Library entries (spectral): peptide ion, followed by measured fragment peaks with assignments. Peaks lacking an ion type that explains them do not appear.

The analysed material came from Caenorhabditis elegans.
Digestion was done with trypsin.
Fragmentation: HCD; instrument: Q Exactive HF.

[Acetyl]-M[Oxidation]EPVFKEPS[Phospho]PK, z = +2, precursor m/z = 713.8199
129.103/43 [y1-H2O+]
169.133/32 [internal PV-CO]
190.053/100 [b1+]
197.128/23 [internal PV]
244.166/56 [y2+]
255.097/10 [b2-CH4SO+]
319.097/8 [b2+]
326.170/7 [internal EPV]
410.240/44 [y4-H3PO4+]
505.790/10 [y9-H3PO4++]
508.212/12 [y4+]
539.283/8 [y5-H3PO4+]
554.776/10 [y9++]
664.828/57 [prec-H3PO4++]
667.375/11 [y6-H3PO4+]
814.446/9 [y7-H3PO4+]
912.417/13 [y7+]
919.427/9 [b7+]
1010.561/13 [y9-H3PO4+]
Match probability: 99%

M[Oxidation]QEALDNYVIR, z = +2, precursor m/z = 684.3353
101.071/17 [immonium Q]
136.076/14 [immonium Y]
175.119/55 [y1+]
212.103/31 [b2-CH4SO+]
259.075/43 [b2-NH3+]
276.101/92 [b2+]
288.202/16 [y2+]
387.269/14 [y3+]
405.144/66 [b3+]
476.178/13 [b4+]
664.381/51 [y5+]
779.405/82 [y6+]
892.486/83 [y7+]
963.527/100 [y8+]
1092.568/86 [y9+]
1203.608/11 [y10-NH3+]
Match probability: 99%